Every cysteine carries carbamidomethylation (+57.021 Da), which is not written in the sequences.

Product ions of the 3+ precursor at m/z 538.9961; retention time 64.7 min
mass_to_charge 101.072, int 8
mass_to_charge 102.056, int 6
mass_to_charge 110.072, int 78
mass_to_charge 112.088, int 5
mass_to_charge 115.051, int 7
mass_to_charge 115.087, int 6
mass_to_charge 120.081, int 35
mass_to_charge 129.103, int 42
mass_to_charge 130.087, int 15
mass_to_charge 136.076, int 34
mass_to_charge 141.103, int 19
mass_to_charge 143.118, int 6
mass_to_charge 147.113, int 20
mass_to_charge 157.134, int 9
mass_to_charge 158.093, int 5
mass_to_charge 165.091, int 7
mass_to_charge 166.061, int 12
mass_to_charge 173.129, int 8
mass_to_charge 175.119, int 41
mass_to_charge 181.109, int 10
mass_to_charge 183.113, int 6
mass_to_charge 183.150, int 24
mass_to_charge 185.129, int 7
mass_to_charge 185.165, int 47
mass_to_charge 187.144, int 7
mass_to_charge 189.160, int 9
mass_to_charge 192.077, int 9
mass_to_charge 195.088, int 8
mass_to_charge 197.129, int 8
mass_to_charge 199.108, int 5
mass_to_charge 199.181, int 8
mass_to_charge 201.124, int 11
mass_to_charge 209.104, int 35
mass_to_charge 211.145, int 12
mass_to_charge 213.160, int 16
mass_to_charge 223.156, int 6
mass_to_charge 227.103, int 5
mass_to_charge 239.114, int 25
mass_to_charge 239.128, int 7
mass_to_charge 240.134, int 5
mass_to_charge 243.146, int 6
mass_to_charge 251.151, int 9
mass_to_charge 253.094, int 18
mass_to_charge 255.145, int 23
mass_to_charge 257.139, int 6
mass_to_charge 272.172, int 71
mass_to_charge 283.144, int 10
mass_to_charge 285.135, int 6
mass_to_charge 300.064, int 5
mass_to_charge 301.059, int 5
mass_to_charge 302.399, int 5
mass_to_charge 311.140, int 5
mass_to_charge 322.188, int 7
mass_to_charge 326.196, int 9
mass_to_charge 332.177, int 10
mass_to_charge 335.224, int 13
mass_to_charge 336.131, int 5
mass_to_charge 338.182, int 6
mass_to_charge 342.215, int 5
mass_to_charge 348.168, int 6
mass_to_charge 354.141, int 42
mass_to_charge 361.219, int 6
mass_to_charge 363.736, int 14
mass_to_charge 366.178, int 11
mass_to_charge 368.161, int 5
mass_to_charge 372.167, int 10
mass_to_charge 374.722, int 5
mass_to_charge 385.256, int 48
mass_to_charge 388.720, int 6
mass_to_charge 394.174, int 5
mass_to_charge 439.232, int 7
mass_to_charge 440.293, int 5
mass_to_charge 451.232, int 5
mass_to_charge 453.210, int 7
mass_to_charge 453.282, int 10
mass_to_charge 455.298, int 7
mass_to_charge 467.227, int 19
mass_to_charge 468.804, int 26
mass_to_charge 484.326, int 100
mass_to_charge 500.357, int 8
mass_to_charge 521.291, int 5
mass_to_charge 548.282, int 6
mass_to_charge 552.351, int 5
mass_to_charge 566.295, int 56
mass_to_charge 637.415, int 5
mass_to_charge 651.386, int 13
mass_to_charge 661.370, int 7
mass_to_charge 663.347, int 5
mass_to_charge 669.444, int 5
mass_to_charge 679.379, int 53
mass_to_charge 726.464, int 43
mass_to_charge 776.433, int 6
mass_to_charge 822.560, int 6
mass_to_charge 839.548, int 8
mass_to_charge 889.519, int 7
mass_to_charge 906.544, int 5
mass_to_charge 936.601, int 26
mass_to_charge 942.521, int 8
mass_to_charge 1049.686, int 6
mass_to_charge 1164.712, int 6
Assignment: IVTHDIPIK(gg)VIPR (99%)
Modified residues: a diglycine remnant of ubiquitin on K9
Elemental formula: C74H127N21O19
Calculated monoisotopic mass: 1613.9617 Da
Mass error: +2.9 ppm
Explained intensity: 63%
Neutral mass: 1613.966 Da
Assignments: 110.07 = Imm-H; 112.09 = Imm-R-NH3; 158.09 = y1-NH3+; 173.13 = int(VT-CO); 175.12 = y1+; 183.11 = int(VT-H2O); 183.15 = int(IP-CO); 185.17 = a2+; 201.12 = int(VT); 211.15 = int(IP); 213.16 = b2+; 239.11 = int(TH); 253.09 = int(HD); 255.15 = y2-NH3+; 272.17 = y2+; 336.13 = int(THD-H2O); 338.18 = int(VTH); 342.22 = int(K(gg)V); 354.14 = int(THD); 363.74 = y5++; 366.18 = int(HDI); 385.26 = y3+; 388.72 = b7++; 453.21 = int(VTHD); 453.28 = int(PIK(gg)); 455.30 = int(IK(gg)V); 467.23 = int(THDI); 468.80 = y7++; 484.33 = y4+; 548.28 = b5-H2O+; 552.35 = int(PIK(gg)V); 566.30 = b5+; 651.39 = y10++; 661.37 = b6-H2O+; 679.38 = b6+; 726.46 = y5+; 776.43 = b7+; 839.55 = y6+; 889.52 = b8+; 936.60 = y7+; 1049.69 = y8+; 1164.71 = y9+

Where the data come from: Material from Homo sapiens was analysed. Sample details: strain: U2OS; material: cells; treatment: MG132 (proteasome inhibitor); dose: 10 µM; time: 4 h; medium: DMEM with 10% fetal bovine serum; extract: diGly (K-ε-GG) antibody enrichment; fraction: pool P2. Digested with trypsin. Mass spectrometer Q Exactive, fragmentation HCD.